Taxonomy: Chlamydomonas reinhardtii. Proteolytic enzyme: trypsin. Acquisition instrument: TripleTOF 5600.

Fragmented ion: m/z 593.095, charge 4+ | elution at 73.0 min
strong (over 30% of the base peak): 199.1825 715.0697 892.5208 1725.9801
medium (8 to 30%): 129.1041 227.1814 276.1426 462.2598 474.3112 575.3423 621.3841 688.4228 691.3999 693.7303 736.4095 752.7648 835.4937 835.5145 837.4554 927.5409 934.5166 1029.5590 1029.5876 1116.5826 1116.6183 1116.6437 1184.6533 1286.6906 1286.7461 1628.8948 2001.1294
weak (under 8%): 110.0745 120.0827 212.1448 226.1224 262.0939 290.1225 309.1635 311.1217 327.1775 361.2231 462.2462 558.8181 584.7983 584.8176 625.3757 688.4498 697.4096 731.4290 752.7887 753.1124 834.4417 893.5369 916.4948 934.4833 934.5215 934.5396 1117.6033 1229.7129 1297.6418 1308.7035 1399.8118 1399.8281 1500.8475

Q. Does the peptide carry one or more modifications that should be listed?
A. Affirmative: oxidation on M5.

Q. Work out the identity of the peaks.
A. 1725.9801 = y17 | 715.0697 = y21+++ | 892.5208 = y8 | 199.1825 = a2 | 227.1814 = b2 | 575.3423 = y5 | 752.7648 = y22+++ | 1029.5590 = y9 | 1286.6906 = y12 | 276.1426 = int(M[+15.9949]K) | 688.4228 = y6 | 835.4937 = y7 | 691.3999 = y13-H2O++ | 1116.5826 = y10 | 927.5409 = y18++ | 1628.8948 = y16 | 2001.1294 = y19 | 226.1224 = int(PGA) | 1500.8475 = y14 | 120.0827 = immonium F | 558.8181 = y10++ | 462.2462 = y4 | 1399.8118 = y13 | 110.0745 = immonium H | 1229.7129 = y11

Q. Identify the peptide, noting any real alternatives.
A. ILAAM[+15.9949]KPGATLGLSHGFLLGVMR (0.90); else ILAAMKP[+15.9949]GATLGLSHGFLLGVMR (0.05)
The fragments leave the site open.

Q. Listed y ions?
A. y4, y5, y6, y7, y8, y9, y10, y11, y12, y13, y14, y16, y17, y18, y19, y21 and y22.

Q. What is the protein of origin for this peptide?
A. Acetohydroxy-acid reductoisomerase (CHLRE_10g434750v5, A8IAT4), residues 168 to 190.